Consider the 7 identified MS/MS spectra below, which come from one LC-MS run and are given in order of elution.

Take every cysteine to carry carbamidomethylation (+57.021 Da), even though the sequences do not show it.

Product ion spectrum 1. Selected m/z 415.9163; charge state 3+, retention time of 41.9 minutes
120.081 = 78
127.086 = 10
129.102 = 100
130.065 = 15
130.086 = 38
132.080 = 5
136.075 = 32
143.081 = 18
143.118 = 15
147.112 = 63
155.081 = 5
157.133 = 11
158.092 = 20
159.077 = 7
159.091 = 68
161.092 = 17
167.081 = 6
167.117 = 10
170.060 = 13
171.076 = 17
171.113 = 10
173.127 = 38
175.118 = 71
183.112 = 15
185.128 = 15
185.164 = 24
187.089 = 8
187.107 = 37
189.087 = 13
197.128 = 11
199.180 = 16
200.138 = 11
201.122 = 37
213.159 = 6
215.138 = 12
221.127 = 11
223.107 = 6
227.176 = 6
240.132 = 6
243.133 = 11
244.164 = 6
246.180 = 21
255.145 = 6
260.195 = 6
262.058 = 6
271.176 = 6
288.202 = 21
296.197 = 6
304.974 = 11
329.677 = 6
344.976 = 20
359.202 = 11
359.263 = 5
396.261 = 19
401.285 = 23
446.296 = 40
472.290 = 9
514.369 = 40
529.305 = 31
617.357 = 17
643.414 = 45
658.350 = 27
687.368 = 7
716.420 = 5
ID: KALTTGDISLVK (0.99)
Modified residues: none
Theoretical neutral mass: 1244.7340 Da
Bond coverage: 6 of 11
Taxon: Mus musculus
Peaks accounted for: {"129.102": "y1-H2O", "130.086": "y1-NH3", "147.112": "y1", "183.112": "b2-NH3", "200.138": "b2", "215.138": "y4-NH3++", "246.180": "y2", "296.197": "b3-NH3", "359.263": "y3", "396.261": "b4-H2O", "446.296": "y4", "687.368": "b7"}

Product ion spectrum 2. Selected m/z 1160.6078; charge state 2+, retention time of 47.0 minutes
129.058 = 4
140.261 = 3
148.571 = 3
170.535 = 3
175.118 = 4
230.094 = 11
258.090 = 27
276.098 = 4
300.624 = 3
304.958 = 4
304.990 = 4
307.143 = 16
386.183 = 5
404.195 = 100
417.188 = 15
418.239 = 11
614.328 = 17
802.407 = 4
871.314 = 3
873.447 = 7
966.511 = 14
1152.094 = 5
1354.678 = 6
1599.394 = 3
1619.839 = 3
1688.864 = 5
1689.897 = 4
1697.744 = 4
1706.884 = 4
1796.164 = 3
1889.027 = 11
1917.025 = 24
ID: MERPGPGIKPGEVVATSPLPCK (0.90)
Modified residues: only the fixed ones
Theoretical neutral mass: 2319.2079 Da
Bond coverage: 8 of 21
Taxon: Mus musculus
Peaks accounted for: {"230.094": "int(PC-CO)", "258.090": "int(PC)", "307.143": "y2", "386.183": "y3-H2O", "404.195": "y3", "417.188": "b3", "614.328": "y5", "802.407": "y7", "873.447": "y8", "966.511": "b9", "1152.094": "parent-NH3++", "1354.678": "y13", "1619.839": "b16", "1688.864": "b17-H2O", "1706.884": "b17", "1889.027": "a19", "1917.025": "b19"}

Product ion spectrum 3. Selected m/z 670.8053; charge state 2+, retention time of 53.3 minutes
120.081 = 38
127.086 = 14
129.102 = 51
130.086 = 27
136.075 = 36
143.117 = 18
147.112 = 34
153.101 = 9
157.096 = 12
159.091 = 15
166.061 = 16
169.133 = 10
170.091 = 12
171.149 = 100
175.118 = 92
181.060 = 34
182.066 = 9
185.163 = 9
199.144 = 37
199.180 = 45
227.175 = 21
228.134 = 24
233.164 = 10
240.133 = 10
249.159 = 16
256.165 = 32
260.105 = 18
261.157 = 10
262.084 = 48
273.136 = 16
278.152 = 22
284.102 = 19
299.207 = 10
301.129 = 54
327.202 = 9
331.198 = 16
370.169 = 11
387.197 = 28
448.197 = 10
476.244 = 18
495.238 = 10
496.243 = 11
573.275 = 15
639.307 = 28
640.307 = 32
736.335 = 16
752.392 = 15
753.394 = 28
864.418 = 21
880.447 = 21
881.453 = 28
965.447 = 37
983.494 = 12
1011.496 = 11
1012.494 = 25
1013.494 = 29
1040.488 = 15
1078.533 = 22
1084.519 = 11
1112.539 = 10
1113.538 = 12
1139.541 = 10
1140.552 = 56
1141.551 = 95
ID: YHFNESWVMK (0.90)
Modified residues: none
Theoretical neutral mass: 1339.6019 Da
Bond coverage: 4 of 9
Taxon: Mus musculus
Peaks accounted for: {"120.081": "imm. F", "129.102": "y1-H2O", "130.086": "y1-NH3", "136.075": "imm. Y", "147.112": "y1", "159.091": "imm. W", "273.136": "a2", "278.152": "y2", "301.129": "b2", "448.197": "b3", "1040.488": "y8"}
Further peaks fit a co-eluting peptide: VVGAMQLYSVDR, charge 2, m/z 669.34; its peaks: y1 175.118, b2 199.144, b3 256.165, b4 327.202, y4 476.244, y5 639.307, y6 752.392, y7 880.447, y8 1011.496, y10 1139.541

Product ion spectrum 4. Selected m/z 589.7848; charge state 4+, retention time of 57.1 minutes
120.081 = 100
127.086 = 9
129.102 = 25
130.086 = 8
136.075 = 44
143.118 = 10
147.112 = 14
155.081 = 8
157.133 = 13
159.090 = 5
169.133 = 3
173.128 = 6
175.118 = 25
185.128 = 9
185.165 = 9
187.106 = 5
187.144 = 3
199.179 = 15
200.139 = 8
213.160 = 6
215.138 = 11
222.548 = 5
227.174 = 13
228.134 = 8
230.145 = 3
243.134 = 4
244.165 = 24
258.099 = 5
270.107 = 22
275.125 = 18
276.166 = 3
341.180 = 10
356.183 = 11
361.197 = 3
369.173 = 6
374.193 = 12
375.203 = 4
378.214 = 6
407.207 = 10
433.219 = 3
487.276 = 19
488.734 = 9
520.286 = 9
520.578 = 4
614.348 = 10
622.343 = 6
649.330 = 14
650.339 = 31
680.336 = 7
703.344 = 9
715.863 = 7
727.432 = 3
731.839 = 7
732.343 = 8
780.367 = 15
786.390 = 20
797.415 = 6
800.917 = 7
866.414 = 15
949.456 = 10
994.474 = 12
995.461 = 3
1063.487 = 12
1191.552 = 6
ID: HHVLYFPGDVQNYHEIMTR (0.99)
Modified residues: none
Theoretical neutral mass: 2355.1219 Da
Bond coverage: 15 of 18
Taxon: Mus musculus
Peaks accounted for: {"120.081": "imm. F", "127.086": "int(PG-CO)", "136.075": "imm. Y", "155.081": "int(PG)", "175.118": "y1", "185.165": "int(VL-CO)", "200.139": "int(VQ-CO)", "213.160": "int(VL)", "215.138": "int(EI-CO)", "228.134": "int(VQ)", "243.134": "int(EI)", "270.107": "int(PGD)", "275.125": "b2", "276.166": "y2", "356.183": "b3-H2O", "369.173": "int(PGDV)", "374.193": "b3", "407.207": "y3", "487.276": "b4", "520.286": "y4", "520.578": "y13+++", "622.343": "a5", "649.330": "y5", "650.339": "b5", "731.839": "y12++", "732.343": "y12++ iso1", "780.367": "y13++", "786.390": "y6", "797.415": "b6", "949.456": "y7", "1063.487": "y8", "1191.552": "y9"}

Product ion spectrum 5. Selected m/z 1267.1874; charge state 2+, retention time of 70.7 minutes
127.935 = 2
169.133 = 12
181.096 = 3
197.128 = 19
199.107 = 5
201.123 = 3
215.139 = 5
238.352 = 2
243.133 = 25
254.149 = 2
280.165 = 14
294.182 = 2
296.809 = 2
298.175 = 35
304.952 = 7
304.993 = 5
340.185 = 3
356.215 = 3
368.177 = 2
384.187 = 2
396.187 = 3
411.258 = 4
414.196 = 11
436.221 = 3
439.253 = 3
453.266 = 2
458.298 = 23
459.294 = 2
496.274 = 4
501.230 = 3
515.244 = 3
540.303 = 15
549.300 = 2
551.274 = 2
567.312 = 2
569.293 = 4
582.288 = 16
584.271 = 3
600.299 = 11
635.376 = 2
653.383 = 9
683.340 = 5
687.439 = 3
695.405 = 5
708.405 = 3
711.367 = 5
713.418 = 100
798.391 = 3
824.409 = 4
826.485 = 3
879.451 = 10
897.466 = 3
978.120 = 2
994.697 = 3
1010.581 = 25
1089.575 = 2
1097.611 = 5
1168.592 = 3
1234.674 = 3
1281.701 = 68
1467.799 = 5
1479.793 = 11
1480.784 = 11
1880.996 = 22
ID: IEIPVTPTSQSVPSSPSIPGTPTLK (0.90)
Modified residues: none
Theoretical neutral mass: 2532.3687 Da
Bond coverage: 11 of 24
Taxon: Mus musculus
Peaks accounted for: {"169.133": "int(PV-CO)", "181.096": "int(TP-H2O)", "197.128": "int(PV)", "199.107": "int(TP)", "201.123": "int(VT)", "215.139": "a2", "243.133": "b2", "280.165": "int(PVT-H2O)", "298.175": "int(PVT)", "340.185": "int(EIP)", "356.215": "b3", "411.258": "int(IPVT)", "414.196": "int(PTSQ)", "439.253": "int(EIPV)", "453.266": "b4", "458.298": "y4", "496.274": "int(PVTPT)", "501.230": "int(PTSQS)", "567.312": "int(PGTPTL)", "569.293": "int(PSSPSI)", "600.299": "int(PTSQSV)", "635.376": "b6-H2O", "653.383": "b6", "695.405": "y7-H2O", "713.418": "y7", "826.485": "y8", "1010.581": "y10", "1089.575": "y22++", "1097.611": "y11", "1234.674": "b12-H2O", "1281.701": "y13", "1467.799": "y15", "1880.996": "y19"}

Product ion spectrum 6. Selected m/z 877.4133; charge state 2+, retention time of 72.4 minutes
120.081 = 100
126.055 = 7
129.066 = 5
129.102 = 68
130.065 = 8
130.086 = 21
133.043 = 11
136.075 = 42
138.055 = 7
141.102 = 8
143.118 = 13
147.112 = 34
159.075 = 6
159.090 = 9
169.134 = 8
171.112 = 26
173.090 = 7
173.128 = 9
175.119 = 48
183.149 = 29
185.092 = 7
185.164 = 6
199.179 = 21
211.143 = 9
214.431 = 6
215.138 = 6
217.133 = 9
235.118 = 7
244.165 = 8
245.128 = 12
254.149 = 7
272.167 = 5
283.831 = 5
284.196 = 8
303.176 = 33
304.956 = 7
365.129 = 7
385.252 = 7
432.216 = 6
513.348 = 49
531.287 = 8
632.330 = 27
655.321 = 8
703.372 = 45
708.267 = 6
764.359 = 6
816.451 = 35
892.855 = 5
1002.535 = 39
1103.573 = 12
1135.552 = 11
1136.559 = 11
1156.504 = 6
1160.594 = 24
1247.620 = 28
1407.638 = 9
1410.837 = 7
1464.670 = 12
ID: AAFGCSGTWLATVEQR (0.99)
Modified residues: only the fixed ones
Theoretical neutral mass: 1752.8254 Da
Bond coverage: 13 of 15
Taxon: Mus musculus
Peaks accounted for: {"120.081": "imm. F", "133.043": "imm. C(cam)", "159.075": "int(GT)", "159.090": "imm. W", "173.090": "int(AT)", "175.119": "y1", "303.176": "y2", "432.216": "y3", "531.287": "y4", "632.330": "y5", "703.372": "y6", "816.451": "y7", "1002.535": "y8", "1103.573": "y9", "1160.594": "y10", "1247.620": "y11", "1407.638": "y12", "1464.670": "y13"}

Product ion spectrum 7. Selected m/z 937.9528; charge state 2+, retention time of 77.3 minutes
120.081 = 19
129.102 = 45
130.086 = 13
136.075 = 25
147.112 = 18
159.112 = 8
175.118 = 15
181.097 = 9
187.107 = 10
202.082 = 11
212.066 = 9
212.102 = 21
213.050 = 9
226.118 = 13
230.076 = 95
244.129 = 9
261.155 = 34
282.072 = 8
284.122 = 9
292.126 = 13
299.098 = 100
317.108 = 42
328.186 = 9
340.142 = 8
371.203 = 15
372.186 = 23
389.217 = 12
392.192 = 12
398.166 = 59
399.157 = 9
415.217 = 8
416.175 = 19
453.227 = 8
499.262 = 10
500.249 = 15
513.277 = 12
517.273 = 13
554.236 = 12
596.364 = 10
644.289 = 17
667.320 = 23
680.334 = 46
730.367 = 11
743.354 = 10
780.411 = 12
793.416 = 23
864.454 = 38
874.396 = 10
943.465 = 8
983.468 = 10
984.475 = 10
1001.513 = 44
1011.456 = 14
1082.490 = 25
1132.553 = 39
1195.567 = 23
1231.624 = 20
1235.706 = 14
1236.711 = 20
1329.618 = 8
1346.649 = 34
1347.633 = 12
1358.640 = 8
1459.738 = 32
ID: NDSVLDVMHAIYQQNK (0.99)
Modified residues: none
Theoretical neutral mass: 1873.8992 Da
Bond coverage: 14 of 15
Taxon: Mus musculus
Peaks accounted for: {"129.102": "y1-H2O", "130.086": "y1-NH3", "136.075": "imm. Y", "147.112": "y1", "159.112": "int(SV-CO)", "187.107": "int(SV)", "202.082": "a2", "212.066": "b2-H2O", "213.050": "b2-NH3", "230.076": "b2", "244.129": "y2-NH3", "261.155": "y2", "292.126": "int(YQ)", "299.098": "b3-H2O", "317.108": "b3", "328.186": "int(VLD)", "340.142": "int(MHA)", "371.203": "y3-H2O", "372.186": "y3-NH3", "389.217": "y3", "398.166": "b4-H2O", "415.217": "int(DSVL)", "416.175": "b4", "453.227": "int(MHAI)", "499.262": "y4-H2O", "500.249": "y4-NH3", "517.273": "y4", "644.289": "b6", "680.334": "y5", "730.367": "y12++", "743.354": "b7", "793.416": "y6", "864.454": "y7", "874.396": "b8", "1001.513": "y8", "1011.456": "b9", "1082.490": "b10", "1132.553": "y9", "1195.567": "b11", "1231.624": "y10", "1329.618": "y11-NH3", "1346.649": "y11", "1358.640": "b12", "1459.738": "y12"}

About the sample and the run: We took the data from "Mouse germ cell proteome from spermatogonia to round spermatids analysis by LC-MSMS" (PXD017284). Taxonomy: Mus musculus. The sample: material: male germ cells; fraction: fraction 4. Digested with trypsin. Instrument: Q Exactive HF; fragmentation: HCD.